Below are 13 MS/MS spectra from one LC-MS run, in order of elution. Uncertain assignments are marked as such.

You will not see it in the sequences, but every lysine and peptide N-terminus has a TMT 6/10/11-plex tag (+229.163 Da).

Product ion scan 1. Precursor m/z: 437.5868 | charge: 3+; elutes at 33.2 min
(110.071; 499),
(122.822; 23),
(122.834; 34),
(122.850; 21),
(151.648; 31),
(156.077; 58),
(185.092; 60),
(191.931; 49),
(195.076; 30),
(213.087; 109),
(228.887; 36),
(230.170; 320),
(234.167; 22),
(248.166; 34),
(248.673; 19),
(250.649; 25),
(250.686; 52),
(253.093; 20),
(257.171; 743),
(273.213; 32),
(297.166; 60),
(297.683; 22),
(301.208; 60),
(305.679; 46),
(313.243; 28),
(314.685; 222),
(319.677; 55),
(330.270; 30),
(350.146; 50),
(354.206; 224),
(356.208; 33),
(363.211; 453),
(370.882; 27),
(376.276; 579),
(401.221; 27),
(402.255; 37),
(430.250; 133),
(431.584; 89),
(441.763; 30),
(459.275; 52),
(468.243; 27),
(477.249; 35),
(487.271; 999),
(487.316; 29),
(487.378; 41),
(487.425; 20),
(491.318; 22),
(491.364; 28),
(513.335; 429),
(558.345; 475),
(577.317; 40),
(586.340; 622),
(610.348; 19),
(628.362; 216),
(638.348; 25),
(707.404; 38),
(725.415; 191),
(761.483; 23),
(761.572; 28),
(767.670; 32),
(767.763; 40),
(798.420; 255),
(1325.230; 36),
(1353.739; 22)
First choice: AEGVPDHK
Certainty: 98%
Close rivals: -
Peak labels:
(110.071; 499) = H immonium,
(122.822; 23) = ?,
(122.834; 34) = ?,
(122.850; 21) = ?,
(151.648; 31) = ?,
(156.077; 58) = ?,
(185.092; 60) = int PD-28,
(191.931; 49) = ?,
(195.076; 30) = ?,
(213.087; 109) = int PD,
(228.887; 36) = ?,
(230.170; 320) = tag ion,
(234.167; 22) = ?,
(248.166; 34) = ?,
(248.673; 19) = ?,
(250.649; 25) = ?,
(250.686; 52) = ?,
(253.093; 20) = int DH,
(257.171; 743) = y2(2+),
(273.213; 32) = a1,
(297.166; 60) = ?,
(297.683; 22) = ?,
(301.208; 60) = b1,
(305.679; 46) = y3-18(2+),
(313.243; 28) = ?,
(314.685; 222) = y3(2+),
(319.677; 55) = ?,
(330.270; 30) = ?,
(350.146; 50) = int PDH,
(354.206; 224) = y4-18(2+),
(356.208; 33) = ?,
(363.211; 453) = y4(2+),
(370.882; 27) = ?,
(376.276; 579) = y1,
(401.221; 27) = ?,
(402.255; 37) = a2,
(430.250; 133) = b2,
(431.584; 89) = precursor-18(3+),
(441.763; 30) = ?,
(459.275; 52) = a3,
(468.243; 27) = b7(2+),
(477.249; 35) = ?,
(487.271; 999) = b3,
(487.316; 29) = ?,
(487.378; 41) = ?,
(487.425; 20) = ?,
(491.318; 22) = ?,
(491.364; 28) = ?,
(513.335; 429) = y2,
(558.345; 475) = a4,
(577.317; 40) = ?,
(586.340; 622) = b4,
(610.348; 19) = y3-18,
(628.362; 216) = y3,
(638.348; 25) = ?,
(707.404; 38) = y4-18,
(725.415; 191) = y4,
(761.483; 23) = ?,
(761.572; 28) = ?,
(767.670; 32) = ?,
(767.763; 40) = ?,
(798.420; 255) = b6,
(1325.230; 36) = ?,
(1353.739; 22) = ?

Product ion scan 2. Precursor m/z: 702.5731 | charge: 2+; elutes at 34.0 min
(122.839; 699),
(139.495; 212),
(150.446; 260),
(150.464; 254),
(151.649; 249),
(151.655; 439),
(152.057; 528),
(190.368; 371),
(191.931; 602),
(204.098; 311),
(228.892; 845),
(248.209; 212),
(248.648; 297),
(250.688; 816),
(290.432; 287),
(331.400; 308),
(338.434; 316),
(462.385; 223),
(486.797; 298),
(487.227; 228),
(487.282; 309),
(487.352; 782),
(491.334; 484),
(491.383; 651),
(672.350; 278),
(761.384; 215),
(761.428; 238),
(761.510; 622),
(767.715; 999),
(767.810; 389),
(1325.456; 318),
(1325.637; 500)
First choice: no peptide assigned

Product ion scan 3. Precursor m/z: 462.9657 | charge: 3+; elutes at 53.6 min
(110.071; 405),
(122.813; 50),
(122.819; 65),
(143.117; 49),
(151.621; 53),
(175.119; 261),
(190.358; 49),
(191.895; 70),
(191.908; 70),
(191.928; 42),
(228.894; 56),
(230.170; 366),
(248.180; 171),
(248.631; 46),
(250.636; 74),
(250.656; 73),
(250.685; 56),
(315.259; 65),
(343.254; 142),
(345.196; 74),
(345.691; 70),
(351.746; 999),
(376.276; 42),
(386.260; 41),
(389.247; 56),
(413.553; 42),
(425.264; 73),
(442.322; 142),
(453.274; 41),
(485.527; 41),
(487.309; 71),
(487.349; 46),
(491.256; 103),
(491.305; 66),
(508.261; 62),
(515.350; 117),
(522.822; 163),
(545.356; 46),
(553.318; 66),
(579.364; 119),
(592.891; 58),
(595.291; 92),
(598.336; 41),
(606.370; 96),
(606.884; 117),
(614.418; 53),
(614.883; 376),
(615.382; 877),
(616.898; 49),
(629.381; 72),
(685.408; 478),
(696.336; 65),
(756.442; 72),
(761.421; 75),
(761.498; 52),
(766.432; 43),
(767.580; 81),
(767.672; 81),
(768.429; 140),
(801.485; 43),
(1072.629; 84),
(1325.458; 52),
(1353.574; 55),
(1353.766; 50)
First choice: IVQDAVKR
Certainty: 65%
Close rivals: -
Peak labels:
(110.071; 405) = ?,
(122.813; 50) = ?,
(122.819; 65) = ?,
(143.117; 49) = ?,
(151.621; 53) = ?,
(175.119; 261) = y1,
(190.358; 49) = ?,
(191.895; 70) = ?,
(191.908; 70) = ?,
(191.928; 42) = ?,
(228.894; 56) = ?,
(230.170; 366) = tag ion,
(248.180; 171) = ?,
(248.631; 46) = ?,
(250.636; 74) = ?,
(250.656; 73) = ?,
(250.685; 56) = ?,
(315.259; 65) = a1,
(343.254; 142) = b1,
(345.196; 74) = ?,
(345.691; 70) = ?,
(351.746; 999) = y4(2+),
(376.276; 42) = ?,
(386.260; 41) = ?,
(389.247; 56) = ?,
(413.553; 42) = ?,
(425.264; 73) = ?,
(442.322; 142) = b2,
(453.274; 41) = ?,
(485.527; 41) = ?,
(487.309; 71) = ?,
(487.349; 46) = ?,
(491.256; 103) = ?,
(491.305; 66) = ?,
(508.261; 62) = ?,
(515.350; 117) = y2-17,
(522.822; 163) = y7(2+),
(545.356; 46) = ?,
(553.318; 66) = ?,
(579.364; 119) = ?,
(592.891; 58) = ?,
(595.291; 92) = ?,
(598.336; 41) = ?,
(606.370; 96) = ?,
(606.884; 117) = b7(2+),
(614.418; 53) = y3-17,
(614.883; 376) = ?,
(615.382; 877) = ?,
(616.898; 49) = ?,
(629.381; 72) = ?,
(685.408; 478) = b4,
(696.336; 65) = ?,
(756.442; 72) = b5,
(761.421; 75) = ?,
(761.498; 52) = ?,
(766.432; 43) = ?,
(767.580; 81) = ?,
(767.672; 81) = ?,
(768.429; 140) = ?,
(801.485; 43) = ?,
(1072.629; 84) = ?,
(1325.458; 52) = ?,
(1353.574; 55) = ?,
(1353.766; 50) = ?

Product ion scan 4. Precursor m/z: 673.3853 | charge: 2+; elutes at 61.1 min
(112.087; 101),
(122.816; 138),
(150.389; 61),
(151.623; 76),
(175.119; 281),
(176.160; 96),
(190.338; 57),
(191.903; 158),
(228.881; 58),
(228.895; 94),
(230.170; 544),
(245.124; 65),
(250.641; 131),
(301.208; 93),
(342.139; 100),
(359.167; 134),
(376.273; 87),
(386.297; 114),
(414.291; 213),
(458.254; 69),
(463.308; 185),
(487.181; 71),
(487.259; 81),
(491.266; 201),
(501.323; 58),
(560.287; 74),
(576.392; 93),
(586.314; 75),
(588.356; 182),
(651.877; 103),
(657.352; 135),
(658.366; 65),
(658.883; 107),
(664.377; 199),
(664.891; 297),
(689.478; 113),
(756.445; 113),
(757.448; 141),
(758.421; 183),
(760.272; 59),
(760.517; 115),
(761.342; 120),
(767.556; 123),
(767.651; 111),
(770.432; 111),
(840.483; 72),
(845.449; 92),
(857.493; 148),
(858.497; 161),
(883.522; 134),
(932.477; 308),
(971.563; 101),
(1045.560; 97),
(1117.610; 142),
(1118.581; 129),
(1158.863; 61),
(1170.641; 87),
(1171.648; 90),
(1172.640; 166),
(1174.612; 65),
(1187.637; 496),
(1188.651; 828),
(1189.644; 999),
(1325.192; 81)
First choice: unidentified
Seems to contain ions of: NNQALISK/2 at m/z 673.42, with y1 376.273, b2 458.254, y2 463.308, y3 576.392, b3 586.314, b4 657.352, y4 689.478, y5 760.517, b5 770.432, b6 883.522

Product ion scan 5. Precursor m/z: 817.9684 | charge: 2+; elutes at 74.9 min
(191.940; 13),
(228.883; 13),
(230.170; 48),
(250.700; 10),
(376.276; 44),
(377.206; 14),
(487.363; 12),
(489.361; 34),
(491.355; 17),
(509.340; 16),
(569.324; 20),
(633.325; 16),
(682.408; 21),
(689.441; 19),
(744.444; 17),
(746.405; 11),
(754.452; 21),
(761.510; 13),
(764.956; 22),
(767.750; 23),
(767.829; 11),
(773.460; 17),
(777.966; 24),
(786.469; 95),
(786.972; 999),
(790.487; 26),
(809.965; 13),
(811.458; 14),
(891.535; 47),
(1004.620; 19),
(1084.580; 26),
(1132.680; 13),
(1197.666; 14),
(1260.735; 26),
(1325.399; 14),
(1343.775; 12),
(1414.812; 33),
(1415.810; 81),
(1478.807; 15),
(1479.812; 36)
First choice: QM[Oxidation]VDRAAELK
Certainty: 55%
Close rivals: -
Peak labels:
(191.940; 13) = ?,
(228.883; 13) = ?,
(230.170; 48) = tag ion,
(250.700; 10) = ?,
(376.276; 44) = y1,
(377.206; 14) = ?,
(487.363; 12) = ?,
(489.361; 34) = y2,
(491.355; 17) = ?,
(509.340; 16) = ?,
(569.324; 20) = ?,
(633.325; 16) = ?,
(682.408; 21) = ?,
(689.441; 19) = y4,
(744.444; 17) = ?,
(746.405; 11) = ?,
(754.452; 21) = ?,
(761.510; 13) = ?,
(764.956; 22) = ?,
(767.750; 23) = ?,
(767.829; 11) = ?,
(773.460; 17) = ?,
(777.966; 24) = ?,
(786.469; 95) = ?,
(786.972; 999) = ?,
(790.487; 26) = ?,
(809.965; 13) = ?,
(811.458; 14) = b5-64,
(891.535; 47) = ?,
(1004.620; 19) = ?,
(1084.580; 26) = ?,
(1132.680; 13) = ?,
(1197.666; 14) = ?,
(1260.735; 26) = ?,
(1325.399; 14) = ?,
(1343.775; 12) = ?,
(1414.812; 33) = ?,
(1415.810; 81) = ?,
(1478.807; 15) = ?,
(1479.812; 36) = ?

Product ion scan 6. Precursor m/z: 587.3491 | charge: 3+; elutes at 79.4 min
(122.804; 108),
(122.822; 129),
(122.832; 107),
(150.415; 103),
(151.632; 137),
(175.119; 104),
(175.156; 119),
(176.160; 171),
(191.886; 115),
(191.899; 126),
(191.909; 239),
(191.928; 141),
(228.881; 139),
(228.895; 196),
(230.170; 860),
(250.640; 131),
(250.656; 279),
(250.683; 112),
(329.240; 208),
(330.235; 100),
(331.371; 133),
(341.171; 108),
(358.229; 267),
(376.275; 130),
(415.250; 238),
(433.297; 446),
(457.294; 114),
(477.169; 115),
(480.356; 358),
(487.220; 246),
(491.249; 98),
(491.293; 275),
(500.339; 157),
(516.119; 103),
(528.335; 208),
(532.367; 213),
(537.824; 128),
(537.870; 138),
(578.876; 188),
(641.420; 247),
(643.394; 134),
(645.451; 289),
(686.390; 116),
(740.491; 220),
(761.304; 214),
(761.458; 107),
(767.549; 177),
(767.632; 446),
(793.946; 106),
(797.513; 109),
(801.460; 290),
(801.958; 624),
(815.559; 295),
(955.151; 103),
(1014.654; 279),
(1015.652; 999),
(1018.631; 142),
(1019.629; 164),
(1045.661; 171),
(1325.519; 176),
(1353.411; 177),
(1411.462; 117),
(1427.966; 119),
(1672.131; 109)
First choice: VLEDKIETAQR
Certainty: 50%
Close rivals: -
Peak labels:
(122.804; 108) = ?,
(122.822; 129) = ?,
(122.832; 107) = ?,
(150.415; 103) = ?,
(151.632; 137) = ?,
(175.119; 104) = y1,
(175.156; 119) = ?,
(176.160; 171) = ?,
(191.886; 115) = ?,
(191.899; 126) = ?,
(191.909; 239) = ?,
(191.928; 141) = ?,
(228.881; 139) = ?,
(228.895; 196) = ?,
(230.170; 860) = tag ion,
(250.640; 131) = ?,
(250.656; 279) = ?,
(250.683; 112) = ?,
(329.240; 208) = b1,
(330.235; 100) = ?,
(331.371; 133) = ?,
(341.171; 108) = ?,
(358.229; 267) = ?,
(376.275; 130) = ?,
(415.250; 238) = ?,
(433.297; 446) = ?,
(457.294; 114) = ?,
(477.169; 115) = ?,
(480.356; 358) = ?,
(487.220; 246) = ?,
(491.249; 98) = ?,
(491.293; 275) = ?,
(500.339; 157) = ?,
(516.119; 103) = ?,
(528.335; 208) = ?,
(532.367; 213) = ?,
(537.824; 128) = y7(2+),
(537.870; 138) = ?,
(578.876; 188) = b6(2+),
(641.420; 247) = ?,
(643.394; 134) = b7(2+),
(645.451; 289) = ?,
(686.390; 116) = b4,
(740.491; 220) = ?,
(761.304; 214) = ?,
(761.458; 107) = ?,
(767.549; 177) = ?,
(767.632; 446) = ?,
(793.946; 106) = ?,
(797.513; 109) = ?,
(801.460; 290) = ?,
(801.958; 624) = ?,
(815.559; 295) = ?,
(955.151; 103) = ?,
(1014.654; 279) = ?,
(1015.652; 999) = ?,
(1018.631; 142) = ?,
(1019.629; 164) = ?,
(1045.661; 171) = ?,
(1325.519; 176) = ?,
(1353.411; 177) = ?,
(1411.462; 117) = ?,
(1427.966; 119) = ?,
(1672.131; 109) = ?
Looks chimeric with: QGILVGK/2 at m/z 586.89, with y1 376.275, b2 415.250, y2 433.297, b3 528.335, y3 532.367, b4 641.420, y4 645.451, b5 740.491, b6 797.513, y6 815.559

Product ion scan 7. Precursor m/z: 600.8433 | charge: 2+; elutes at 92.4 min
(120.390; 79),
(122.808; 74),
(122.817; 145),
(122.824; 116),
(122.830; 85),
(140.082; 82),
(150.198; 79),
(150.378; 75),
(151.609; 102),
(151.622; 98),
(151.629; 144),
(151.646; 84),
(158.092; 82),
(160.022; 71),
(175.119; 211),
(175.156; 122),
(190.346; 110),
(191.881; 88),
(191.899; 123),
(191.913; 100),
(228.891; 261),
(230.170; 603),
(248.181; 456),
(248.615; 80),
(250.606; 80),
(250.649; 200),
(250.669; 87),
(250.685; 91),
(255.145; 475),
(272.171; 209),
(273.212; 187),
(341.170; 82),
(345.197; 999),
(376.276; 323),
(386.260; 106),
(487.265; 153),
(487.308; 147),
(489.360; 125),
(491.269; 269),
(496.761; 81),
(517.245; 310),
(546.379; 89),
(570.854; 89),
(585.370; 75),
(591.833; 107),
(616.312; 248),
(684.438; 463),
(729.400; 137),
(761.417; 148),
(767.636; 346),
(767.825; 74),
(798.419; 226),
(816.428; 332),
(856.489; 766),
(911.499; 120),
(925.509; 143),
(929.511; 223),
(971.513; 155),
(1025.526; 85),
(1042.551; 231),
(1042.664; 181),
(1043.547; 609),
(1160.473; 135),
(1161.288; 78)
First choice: unidentified

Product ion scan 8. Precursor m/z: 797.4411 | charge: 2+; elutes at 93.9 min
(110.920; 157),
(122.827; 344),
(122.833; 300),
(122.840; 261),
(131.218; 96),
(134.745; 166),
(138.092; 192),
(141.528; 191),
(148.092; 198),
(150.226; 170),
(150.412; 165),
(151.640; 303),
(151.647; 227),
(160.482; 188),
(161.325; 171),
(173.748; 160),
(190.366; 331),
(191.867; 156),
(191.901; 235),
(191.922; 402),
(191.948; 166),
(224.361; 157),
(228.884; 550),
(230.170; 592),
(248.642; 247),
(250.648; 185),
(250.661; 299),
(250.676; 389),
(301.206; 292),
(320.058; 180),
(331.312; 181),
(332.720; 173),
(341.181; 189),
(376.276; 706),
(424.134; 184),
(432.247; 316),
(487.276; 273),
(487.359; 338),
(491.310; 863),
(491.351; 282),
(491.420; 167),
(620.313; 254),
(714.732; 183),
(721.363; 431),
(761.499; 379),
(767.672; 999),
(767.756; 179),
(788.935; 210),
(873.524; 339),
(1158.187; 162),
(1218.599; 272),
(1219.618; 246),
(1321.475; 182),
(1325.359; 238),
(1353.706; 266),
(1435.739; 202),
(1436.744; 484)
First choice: AMMGTPTIADK
Certainty: 80%
Close rivals: -
Peak labels:
(110.920; 157) = ?,
(122.827; 344) = ?,
(122.833; 300) = ?,
(122.840; 261) = ?,
(131.218; 96) = ?,
(134.745; 166) = ?,
(138.092; 192) = ?,
(141.528; 191) = ?,
(148.092; 198) = ?,
(150.226; 170) = ?,
(150.412; 165) = ?,
(151.640; 303) = ?,
(151.647; 227) = ?,
(160.482; 188) = ?,
(161.325; 171) = ?,
(173.748; 160) = ?,
(190.366; 331) = ?,
(191.867; 156) = ?,
(191.901; 235) = ?,
(191.922; 402) = ?,
(191.948; 166) = ?,
(224.361; 157) = ?,
(228.884; 550) = ?,
(230.170; 592) = tag ion,
(248.642; 247) = ?,
(250.648; 185) = ?,
(250.661; 299) = ?,
(250.676; 389) = ?,
(301.206; 292) = b1,
(320.058; 180) = ?,
(331.312; 181) = ?,
(332.720; 173) = ?,
(341.181; 189) = ?,
(376.276; 706) = y1,
(424.134; 184) = ?,
(432.247; 316) = b2,
(487.276; 273) = ?,
(487.359; 338) = ?,
(491.310; 863) = y2,
(491.351; 282) = ?,
(491.420; 167) = ?,
(620.313; 254) = b4,
(714.732; 183) = ?,
(721.363; 431) = b5,
(761.499; 379) = ?,
(767.672; 999) = ?,
(767.756; 179) = ?,
(788.935; 210) = precursor-17(2+),
(873.524; 339) = y6,
(1158.187; 162) = ?,
(1218.599; 272) = b10,
(1219.618; 246) = ?,
(1321.475; 182) = ?,
(1325.359; 238) = ?,
(1353.706; 266) = ?,
(1435.739; 202) = ?,
(1436.744; 484) = ?

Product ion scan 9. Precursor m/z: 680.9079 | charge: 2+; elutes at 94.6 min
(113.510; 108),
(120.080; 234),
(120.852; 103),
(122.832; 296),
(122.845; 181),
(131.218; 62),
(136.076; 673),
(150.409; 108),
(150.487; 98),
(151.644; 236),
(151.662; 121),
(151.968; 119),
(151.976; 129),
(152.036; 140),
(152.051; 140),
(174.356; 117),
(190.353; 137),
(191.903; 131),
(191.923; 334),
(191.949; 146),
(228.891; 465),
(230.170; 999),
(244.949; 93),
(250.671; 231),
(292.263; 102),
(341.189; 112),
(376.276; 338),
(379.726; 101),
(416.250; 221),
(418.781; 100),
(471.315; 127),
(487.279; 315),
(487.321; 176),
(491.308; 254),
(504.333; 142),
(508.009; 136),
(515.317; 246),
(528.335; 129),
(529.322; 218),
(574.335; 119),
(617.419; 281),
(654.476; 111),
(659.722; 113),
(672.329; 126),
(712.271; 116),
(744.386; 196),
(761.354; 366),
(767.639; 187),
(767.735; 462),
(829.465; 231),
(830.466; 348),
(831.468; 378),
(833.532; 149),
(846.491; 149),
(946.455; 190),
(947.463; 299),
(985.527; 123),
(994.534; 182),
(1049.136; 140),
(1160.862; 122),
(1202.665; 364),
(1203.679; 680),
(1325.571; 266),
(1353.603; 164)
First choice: WVNDLQK
Certainty: 80%
Close rivals: -
Peak labels:
(113.510; 108) = ?,
(120.080; 234) = ?,
(120.852; 103) = ?,
(122.832; 296) = ?,
(122.845; 181) = ?,
(131.218; 62) = ?,
(136.076; 673) = ?,
(150.409; 108) = ?,
(150.487; 98) = ?,
(151.644; 236) = ?,
(151.662; 121) = ?,
(151.968; 119) = ?,
(151.976; 129) = ?,
(152.036; 140) = ?,
(152.051; 140) = ?,
(174.356; 117) = ?,
(190.353; 137) = ?,
(191.903; 131) = ?,
(191.923; 334) = ?,
(191.949; 146) = ?,
(228.891; 465) = ?,
(230.170; 999) = tag ion,
(244.949; 93) = ?,
(250.671; 231) = ?,
(292.263; 102) = ?,
(341.189; 112) = ?,
(376.276; 338) = y1,
(379.726; 101) = ?,
(416.250; 221) = b1,
(418.781; 100) = ?,
(471.315; 127) = ?,
(487.279; 315) = ?,
(487.321; 176) = a2,
(491.308; 254) = ?,
(504.333; 142) = y2,
(508.009; 136) = ?,
(515.317; 246) = b2,
(528.335; 129) = ?,
(529.322; 218) = ?,
(574.335; 119) = ?,
(617.419; 281) = y3,
(654.476; 111) = ?,
(659.722; 113) = ?,
(672.329; 126) = ?,
(712.271; 116) = ?,
(744.386; 196) = b4,
(761.354; 366) = ?,
(767.639; 187) = ?,
(767.735; 462) = ?,
(829.465; 231) = y5-17,
(830.466; 348) = ?,
(831.468; 378) = ?,
(833.532; 149) = ?,
(846.491; 149) = y5,
(946.455; 190) = ?,
(947.463; 299) = ?,
(985.527; 123) = b6,
(994.534; 182) = ?,
(1049.136; 140) = ?,
(1160.862; 122) = ?,
(1202.665; 364) = ?,
(1203.679; 680) = ?,
(1325.571; 266) = ?,
(1353.603; 164) = ?

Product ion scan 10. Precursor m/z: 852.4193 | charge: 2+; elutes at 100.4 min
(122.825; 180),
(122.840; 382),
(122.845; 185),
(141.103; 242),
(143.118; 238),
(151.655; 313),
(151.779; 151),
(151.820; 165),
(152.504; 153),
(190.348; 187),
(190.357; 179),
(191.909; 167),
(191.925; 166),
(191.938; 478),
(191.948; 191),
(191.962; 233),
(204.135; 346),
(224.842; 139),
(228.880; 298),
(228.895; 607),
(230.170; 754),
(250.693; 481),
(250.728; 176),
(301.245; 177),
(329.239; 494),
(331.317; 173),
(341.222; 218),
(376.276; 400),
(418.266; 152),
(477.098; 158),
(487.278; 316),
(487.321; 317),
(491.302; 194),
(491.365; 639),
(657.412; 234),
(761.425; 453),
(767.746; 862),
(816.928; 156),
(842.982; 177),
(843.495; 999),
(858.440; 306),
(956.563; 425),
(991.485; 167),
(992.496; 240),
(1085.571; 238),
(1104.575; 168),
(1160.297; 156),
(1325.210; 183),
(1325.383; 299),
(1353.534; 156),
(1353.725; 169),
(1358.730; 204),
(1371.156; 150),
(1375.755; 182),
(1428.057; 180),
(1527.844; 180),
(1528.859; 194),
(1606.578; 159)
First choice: no reliable match

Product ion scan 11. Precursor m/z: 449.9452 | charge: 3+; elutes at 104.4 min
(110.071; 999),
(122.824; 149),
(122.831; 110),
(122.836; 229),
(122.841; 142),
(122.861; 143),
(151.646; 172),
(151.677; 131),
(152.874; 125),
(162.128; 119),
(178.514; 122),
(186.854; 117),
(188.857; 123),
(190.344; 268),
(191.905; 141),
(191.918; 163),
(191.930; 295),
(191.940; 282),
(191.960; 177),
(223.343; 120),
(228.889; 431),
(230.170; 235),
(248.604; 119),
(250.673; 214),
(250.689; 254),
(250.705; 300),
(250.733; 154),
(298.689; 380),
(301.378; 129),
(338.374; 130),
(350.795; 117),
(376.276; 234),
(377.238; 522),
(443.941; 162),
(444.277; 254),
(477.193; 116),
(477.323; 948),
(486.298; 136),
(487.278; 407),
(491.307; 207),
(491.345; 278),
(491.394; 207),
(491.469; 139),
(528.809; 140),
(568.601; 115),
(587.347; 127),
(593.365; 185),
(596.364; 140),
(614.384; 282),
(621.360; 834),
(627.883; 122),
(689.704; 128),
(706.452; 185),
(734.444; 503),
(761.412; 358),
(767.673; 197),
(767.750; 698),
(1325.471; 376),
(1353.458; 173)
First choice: FPFIHTK
Certainty: 70%
Close rivals: -
Peak labels:
(110.071; 999) = H immonium,
(122.824; 149) = ?,
(122.831; 110) = ?,
(122.836; 229) = ?,
(122.841; 142) = ?,
(122.861; 143) = ?,
(151.646; 172) = ?,
(151.677; 131) = ?,
(152.874; 125) = ?,
(162.128; 119) = ?,
(178.514; 122) = ?,
(186.854; 117) = ?,
(188.857; 123) = ?,
(190.344; 268) = ?,
(191.905; 141) = ?,
(191.918; 163) = ?,
(191.930; 295) = ?,
(191.940; 282) = ?,
(191.960; 177) = ?,
(223.343; 120) = ?,
(228.889; 431) = ?,
(230.170; 235) = tag ion,
(248.604; 119) = ?,
(250.673; 214) = ?,
(250.689; 254) = ?,
(250.705; 300) = ?,
(250.733; 154) = ?,
(298.689; 380) = y3-18(2+),
(301.378; 129) = ?,
(338.374; 130) = ?,
(350.795; 117) = ?,
(376.276; 234) = y1,
(377.238; 522) = b1,
(443.941; 162) = precursor-18(3+),
(444.277; 254) = precursor-18(3+) isotope,
(477.193; 116) = ?,
(477.323; 948) = y2,
(486.298; 136) = y6(2+),
(487.278; 407) = ?,
(491.307; 207) = ?,
(491.345; 278) = ?,
(491.394; 207) = ?,
(491.469; 139) = ?,
(528.809; 140) = ?,
(568.601; 115) = ?,
(587.347; 127) = ?,
(593.365; 185) = a3,
(596.364; 140) = ?,
(614.384; 282) = y3,
(621.360; 834) = b3,
(627.883; 122) = ?,
(689.704; 128) = ?,
(706.452; 185) = a4,
(734.444; 503) = b4,
(761.412; 358) = ?,
(767.673; 197) = ?,
(767.750; 698) = ?,
(1325.471; 376) = ?,
(1353.458; 173) = ?

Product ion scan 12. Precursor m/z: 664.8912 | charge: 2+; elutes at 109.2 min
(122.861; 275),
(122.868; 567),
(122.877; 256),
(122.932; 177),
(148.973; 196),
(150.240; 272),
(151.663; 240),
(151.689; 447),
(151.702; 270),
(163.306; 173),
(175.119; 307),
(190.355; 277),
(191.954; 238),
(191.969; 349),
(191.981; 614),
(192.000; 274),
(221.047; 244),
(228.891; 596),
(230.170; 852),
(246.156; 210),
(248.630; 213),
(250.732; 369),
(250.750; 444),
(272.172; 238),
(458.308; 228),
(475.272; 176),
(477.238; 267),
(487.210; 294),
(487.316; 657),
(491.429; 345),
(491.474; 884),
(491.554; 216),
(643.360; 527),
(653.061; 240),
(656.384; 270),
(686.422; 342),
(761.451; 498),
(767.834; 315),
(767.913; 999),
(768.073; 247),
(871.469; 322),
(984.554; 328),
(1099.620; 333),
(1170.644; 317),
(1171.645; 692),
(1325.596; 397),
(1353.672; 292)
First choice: GQLDVELLGR
Certainty: 60%
Close rivals: -
Peak labels:
(122.861; 275) = ?,
(122.868; 567) = ?,
(122.877; 256) = ?,
(122.932; 177) = ?,
(148.973; 196) = ?,
(150.240; 272) = ?,
(151.663; 240) = ?,
(151.689; 447) = ?,
(151.702; 270) = ?,
(163.306; 173) = ?,
(175.119; 307) = y1,
(190.355; 277) = ?,
(191.954; 238) = ?,
(191.969; 349) = ?,
(191.981; 614) = ?,
(192.000; 274) = ?,
(221.047; 244) = ?,
(228.891; 596) = ?,
(230.170; 852) = tag ion,
(246.156; 210) = ?,
(248.630; 213) = ?,
(250.732; 369) = ?,
(250.750; 444) = ?,
(272.172; 238) = ?,
(458.308; 228) = y4,
(475.272; 176) = ?,
(477.238; 267) = ?,
(487.210; 294) = ?,
(487.316; 657) = ?,
(491.429; 345) = ?,
(491.474; 884) = ?,
(491.554; 216) = ?,
(643.360; 527) = b4,
(653.061; 240) = ?,
(656.384; 270) = ?,
(686.422; 342) = y6,
(761.451; 498) = ?,
(767.834; 315) = ?,
(767.913; 999) = ?,
(768.073; 247) = ?,
(871.469; 322) = b6,
(984.554; 328) = b7,
(1099.620; 333) = ?,
(1170.644; 317) = ?,
(1171.645; 692) = ?,
(1325.596; 397) = ?,
(1353.672; 292) = ?

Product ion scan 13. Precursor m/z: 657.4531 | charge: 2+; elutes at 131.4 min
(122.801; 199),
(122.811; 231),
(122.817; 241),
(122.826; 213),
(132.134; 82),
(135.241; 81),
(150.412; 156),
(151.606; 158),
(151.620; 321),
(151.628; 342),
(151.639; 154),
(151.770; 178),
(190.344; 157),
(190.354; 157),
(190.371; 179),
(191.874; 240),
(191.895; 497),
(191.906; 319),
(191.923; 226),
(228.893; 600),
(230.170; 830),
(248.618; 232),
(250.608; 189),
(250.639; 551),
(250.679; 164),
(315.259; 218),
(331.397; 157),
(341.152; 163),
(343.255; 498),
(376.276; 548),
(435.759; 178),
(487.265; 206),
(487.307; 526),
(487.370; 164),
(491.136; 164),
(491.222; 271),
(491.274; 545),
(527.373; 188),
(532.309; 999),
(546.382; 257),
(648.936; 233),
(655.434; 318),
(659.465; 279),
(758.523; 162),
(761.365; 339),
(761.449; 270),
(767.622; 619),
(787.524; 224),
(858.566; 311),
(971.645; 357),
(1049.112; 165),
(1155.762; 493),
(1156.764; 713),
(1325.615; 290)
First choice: IIAQLGLK
Certainty: 90%
Close rivals: -
Peak labels:
(122.801; 199) = ?,
(122.811; 231) = ?,
(122.817; 241) = ?,
(122.826; 213) = ?,
(132.134; 82) = ?,
(135.241; 81) = ?,
(150.412; 156) = ?,
(151.606; 158) = ?,
(151.620; 321) = ?,
(151.628; 342) = ?,
(151.639; 154) = ?,
(151.770; 178) = ?,
(190.344; 157) = ?,
(190.354; 157) = ?,
(190.371; 179) = ?,
(191.874; 240) = ?,
(191.895; 497) = ?,
(191.906; 319) = ?,
(191.923; 226) = ?,
(228.893; 600) = ?,
(230.170; 830) = tag ion,
(248.618; 232) = ?,
(250.608; 189) = ?,
(250.639; 551) = ?,
(250.679; 164) = ?,
(315.259; 218) = a1,
(331.397; 157) = ?,
(341.152; 163) = ?,
(343.255; 498) = b1,
(376.276; 548) = y1,
(435.759; 178) = ?,
(487.265; 206) = ?,
(487.307; 526) = ?,
(487.370; 164) = ?,
(491.136; 164) = ?,
(491.222; 271) = ?,
(491.274; 545) = ?,
(527.373; 188) = b3,
(532.309; 999) = ?,
(546.382; 257) = y3,
(648.936; 233) = precursor-17(2+),
(655.434; 318) = b4,
(659.465; 279) = y4,
(758.523; 162) = ?,
(761.365; 339) = ?,
(761.449; 270) = ?,
(767.622; 619) = ?,
(787.524; 224) = y5,
(858.566; 311) = y6,
(971.645; 357) = y7,
(1049.112; 165) = ?,
(1155.762; 493) = ?,
(1156.764; 713) = ?,
(1325.615; 290) = ?

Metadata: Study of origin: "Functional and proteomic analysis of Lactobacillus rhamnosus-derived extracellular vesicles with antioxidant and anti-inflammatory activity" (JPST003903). Biological source: Lacticaseibacillus rhamnosus. The sample: strain: BS-Pro-8 (KCTC 15876BP); material: bacterial vesicles (extracellular vesicles and cell-derived vesicles, pooled); method: TMT 6-plex, nano-LC C18, Orbitrap Exploris 480; tmt channels: extracellular vesicles and cell-derived vesicles. The peptides result from digestion with trypsin. Spectra were acquired by HCD fragmentation.